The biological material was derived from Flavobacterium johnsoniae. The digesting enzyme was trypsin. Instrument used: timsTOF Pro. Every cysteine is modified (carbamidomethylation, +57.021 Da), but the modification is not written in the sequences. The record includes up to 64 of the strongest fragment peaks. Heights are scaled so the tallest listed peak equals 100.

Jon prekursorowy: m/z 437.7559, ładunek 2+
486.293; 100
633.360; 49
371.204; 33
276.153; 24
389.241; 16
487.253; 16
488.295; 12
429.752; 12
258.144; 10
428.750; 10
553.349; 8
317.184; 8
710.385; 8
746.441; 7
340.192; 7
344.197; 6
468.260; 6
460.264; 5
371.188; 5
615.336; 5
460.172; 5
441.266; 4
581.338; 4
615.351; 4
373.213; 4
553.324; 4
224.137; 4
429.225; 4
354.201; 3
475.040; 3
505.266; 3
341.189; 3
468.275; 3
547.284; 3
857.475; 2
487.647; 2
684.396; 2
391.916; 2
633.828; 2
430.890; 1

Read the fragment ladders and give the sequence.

In neutral form, the 2+ precursor at m/z 437.7559 has a mass of 873.497 Da.

The y ladder begins at 19.018 (water plus a proton) and is read from the C-terminus:
y2 276.153: +257.135 = possibly A + W, or E + K, or R + T
y3 389.241: +113.088 = L/I
y4 486.293: +97.052 = P
y5 633.360: +147.067 = F
y6 746.441: +113.081 = L/I
Delta (MH+ - last y): 128.06 = Q

Reading, N- to C-terminus: QLFPL<257.135> (unresolved stretches are given as masses). Any L could be I.

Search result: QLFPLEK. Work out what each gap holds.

EK accounts for the 257.135 gap (calc. 257.138).
Its calculated mass is 873.496 Da, and the precursor gives 873.497.

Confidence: 99%
Explained peaks: 224.137 b2-H2O, 258.144 y2-H2O, 276.153 y2, 317.184 y5++, 371.204 b3-H2O, 389.241 y3, 428.750 precursor-H2O++, 468.260 b4-H2O, 468.275 y4-H2O, 486.293 y4, 487.253 internal-FPLE, 581.338 b5-H2O, 615.351 y5-H2O, 633.360 y5, 710.385 b6-H2O, 746.441 y6